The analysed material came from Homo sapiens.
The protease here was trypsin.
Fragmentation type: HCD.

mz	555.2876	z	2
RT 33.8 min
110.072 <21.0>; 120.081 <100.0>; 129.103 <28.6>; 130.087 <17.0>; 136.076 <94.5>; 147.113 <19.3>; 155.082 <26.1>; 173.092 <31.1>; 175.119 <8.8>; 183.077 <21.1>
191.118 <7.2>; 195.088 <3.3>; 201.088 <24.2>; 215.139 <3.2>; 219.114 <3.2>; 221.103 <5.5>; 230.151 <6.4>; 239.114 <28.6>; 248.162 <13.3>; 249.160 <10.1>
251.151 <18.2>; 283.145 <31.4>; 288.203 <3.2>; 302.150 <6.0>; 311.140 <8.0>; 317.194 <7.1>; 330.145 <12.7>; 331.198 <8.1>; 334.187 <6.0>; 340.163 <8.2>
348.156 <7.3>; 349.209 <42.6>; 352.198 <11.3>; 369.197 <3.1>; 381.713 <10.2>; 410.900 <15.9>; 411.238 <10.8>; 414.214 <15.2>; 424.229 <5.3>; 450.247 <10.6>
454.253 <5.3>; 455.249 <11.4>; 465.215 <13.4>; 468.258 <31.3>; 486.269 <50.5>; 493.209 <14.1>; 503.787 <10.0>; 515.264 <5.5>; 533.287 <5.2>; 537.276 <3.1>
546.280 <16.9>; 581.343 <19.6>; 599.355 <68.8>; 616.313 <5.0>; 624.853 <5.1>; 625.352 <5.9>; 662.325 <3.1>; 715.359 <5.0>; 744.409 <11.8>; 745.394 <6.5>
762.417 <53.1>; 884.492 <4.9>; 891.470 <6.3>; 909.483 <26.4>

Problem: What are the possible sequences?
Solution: Q(deam)AFYLHTTK (confidence 99%)

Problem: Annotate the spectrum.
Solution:
110.07  imm. H
120.08  imm. F
129.10  y1-H2O
130.09  y1-NH3
136.08  imm. Y
147.11  y1
173.09  a2
183.08  b2-H2O
191.12  int AF-CO
201.09  b2
219.11  int AF
221.10  int HT-H2O
230.15  y2-H2O
239.11  int HT
248.16  y2
251.15  int LH
283.15  int FY-CO
311.14  int FY
330.15  b3-H2O
331.20  y3-H2O
334.19  int LHT-H2O
340.16  int HTT
348.16  b3
349.21  y3
352.20  int LHT
381.71  y6(2+)
414.21  int YLH
455.25  y7(2+)
468.26  y4-H2O
486.27  y4
493.21  b4-H2O
515.26  int YLHT
546.28  prec-H2O(2+)
581.34  y5-H2O
599.36  y5
744.41  y6-H2O
745.39  y6-NH3
762.42  y6
891.47  y7-H2O
909.48  y7

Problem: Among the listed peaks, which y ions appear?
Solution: y1, y2, y3, y4, y5, y6 and y7.

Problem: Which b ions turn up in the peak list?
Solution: b2 and b3.

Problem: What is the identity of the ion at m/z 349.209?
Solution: m/z 349.209 is identified as y3, representing the last 3 residues (TTK), charge 1+.